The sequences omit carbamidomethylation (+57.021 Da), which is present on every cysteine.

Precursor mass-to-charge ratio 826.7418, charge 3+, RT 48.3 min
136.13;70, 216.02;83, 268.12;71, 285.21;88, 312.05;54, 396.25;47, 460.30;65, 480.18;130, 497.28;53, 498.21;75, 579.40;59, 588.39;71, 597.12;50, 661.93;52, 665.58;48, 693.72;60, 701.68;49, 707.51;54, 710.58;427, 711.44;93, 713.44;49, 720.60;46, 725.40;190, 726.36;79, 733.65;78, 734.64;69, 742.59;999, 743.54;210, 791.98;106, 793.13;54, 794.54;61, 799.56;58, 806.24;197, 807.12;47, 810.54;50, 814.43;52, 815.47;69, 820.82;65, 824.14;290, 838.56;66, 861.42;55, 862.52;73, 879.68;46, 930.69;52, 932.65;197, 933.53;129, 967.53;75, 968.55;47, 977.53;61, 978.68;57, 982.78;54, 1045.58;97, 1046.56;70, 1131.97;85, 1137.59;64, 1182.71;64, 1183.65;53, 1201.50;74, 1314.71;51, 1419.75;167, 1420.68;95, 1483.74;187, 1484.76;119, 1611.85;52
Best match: QGVETVFAYPGGASM[+15.9949]EIHQALTR
Confidence: 99%
Other contenders: none close
Mods: oxidation on M15; Elemental formula: C108H168N30O35S; Error: +1.1 ppm; Share of listed intensity explained: 44%; Bond coverage: 12 of 22; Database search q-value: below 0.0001; Stretches of unproven order: Q1-V3, E4-T5, V6-A8, P10-G11, G12-A13, S14-M15, L21-R23
Peak identities: 460.30: y(4) | 588.39: y(5) | 725.40: y(6) | 838.56: y(7) | 967.53: y(8) | 1201.50: y(10) | 665.58: y(12)++ | 1483.74: y(14) | 742.59: y(14)++ | 824.14: y(15)++ | 982.78: y(18)++ | 285.21: b(3) | 1045.58: b(20)++ | 268.12: b(3)-NH3 | 396.25: b(4)-H2O | 497.28: b(5)-H2O | 814.43: b(8)-H2O | 977.53: b(9)-H2O | 136.13: Imm-Y | 726.36: y(6) M+1 | 968.55: y(8) M+1 | 1484.76: y(14) M+1

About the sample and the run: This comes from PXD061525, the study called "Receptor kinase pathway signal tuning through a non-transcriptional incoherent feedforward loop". This one is from Arabidopsis thaliana. The study asks how CLE45 peptide signalling through the receptor kinase BAM3 regulates its downstream effector MAKR5 in Arabidopsis vascular development. MAKR5-GFP was immunoprecipitated from wild-type or bam3-2 backgrounds after mock or CLE45 treatment in three experiments (roots, seedlings, VISUAL-assay cotyledons). Interactors and MAKR5 phosphorylation were analysed by LC-MS/MS. Sample details: treatment: CLE45 peptide; material: roots; dose: 20 nM; time: 3 h treatment; extract: anti-GFP immunoprecipitate, gel lane 15-250 kDa. The protein sample was treated with trypsin for digestion. Spectra from Orbitrap Fusion. Fragment masses are of low resolution, good to about 0.5 m/z.